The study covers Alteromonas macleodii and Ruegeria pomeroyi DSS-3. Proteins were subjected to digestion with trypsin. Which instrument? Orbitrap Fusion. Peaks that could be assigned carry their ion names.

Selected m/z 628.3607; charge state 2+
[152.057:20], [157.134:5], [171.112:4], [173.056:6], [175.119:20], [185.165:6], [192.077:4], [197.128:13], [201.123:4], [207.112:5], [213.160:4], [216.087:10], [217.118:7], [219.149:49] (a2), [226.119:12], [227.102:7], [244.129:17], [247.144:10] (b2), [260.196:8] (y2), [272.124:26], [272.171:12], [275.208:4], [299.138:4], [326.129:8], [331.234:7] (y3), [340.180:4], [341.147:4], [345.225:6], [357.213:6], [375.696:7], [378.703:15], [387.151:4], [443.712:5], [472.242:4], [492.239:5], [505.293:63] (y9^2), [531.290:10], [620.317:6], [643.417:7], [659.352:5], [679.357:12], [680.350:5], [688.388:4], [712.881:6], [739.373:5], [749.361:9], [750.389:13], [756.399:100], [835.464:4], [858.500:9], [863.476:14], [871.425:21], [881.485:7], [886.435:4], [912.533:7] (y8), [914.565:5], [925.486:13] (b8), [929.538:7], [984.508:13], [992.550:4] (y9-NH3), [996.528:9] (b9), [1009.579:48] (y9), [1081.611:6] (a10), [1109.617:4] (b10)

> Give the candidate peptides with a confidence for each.
#1 FVPPRVNDALK - high

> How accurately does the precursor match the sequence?
The m/z should be 628.3615 in theory, so the error is -1.3 ppm.